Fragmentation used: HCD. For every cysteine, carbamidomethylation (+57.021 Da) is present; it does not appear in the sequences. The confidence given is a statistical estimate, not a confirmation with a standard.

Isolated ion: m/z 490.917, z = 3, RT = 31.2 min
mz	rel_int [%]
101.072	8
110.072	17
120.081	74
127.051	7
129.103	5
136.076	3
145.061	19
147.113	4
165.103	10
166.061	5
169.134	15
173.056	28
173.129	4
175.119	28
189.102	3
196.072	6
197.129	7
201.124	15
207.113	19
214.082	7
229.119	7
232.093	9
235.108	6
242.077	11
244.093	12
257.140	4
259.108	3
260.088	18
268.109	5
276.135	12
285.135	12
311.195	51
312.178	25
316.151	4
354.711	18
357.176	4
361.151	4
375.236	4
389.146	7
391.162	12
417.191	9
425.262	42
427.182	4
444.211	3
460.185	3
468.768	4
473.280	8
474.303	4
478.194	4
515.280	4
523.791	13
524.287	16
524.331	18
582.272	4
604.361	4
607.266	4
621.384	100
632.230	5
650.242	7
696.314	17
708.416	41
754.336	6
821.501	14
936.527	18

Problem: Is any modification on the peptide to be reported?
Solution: None.

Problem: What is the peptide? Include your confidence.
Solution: DGSFQDLSPVIHR
Confidence: 0.99
Close rivals: n/a

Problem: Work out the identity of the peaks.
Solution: y5 621.384; imm. F 120.081; y5^2 311.195; y3 425.262; y6 708.416; y1 175.119; b2 173.056; y2 312.178; a2 145.061; internal-SF-CO 207.113; y4 524.331; y6^2 354.711; y8 936.527; b3 260.088; imm. H 110.072; y9-NH3^2 524.287; internal-PV-CO 169.134; internal-LS 201.124; y7 821.501; y9-H2O^2 523.791; internal-FQ 276.135; internal-QD 244.093; internal-FQD 391.162; b3-H2O 242.077; a3 232.093; imm. Q 101.072; b6 650.242; internal-PV 197.129; internal-DL 229.119; b4-H2O 389.146; internal-SF 235.108; b6-H2O 632.230; internal-LS-CO 173.129; internal-SFQD 478.194; internal-QDL 357.176; internal-DLS 316.151; y8^2 468.768; y5-NH3 604.361; internal-QDLS 444.211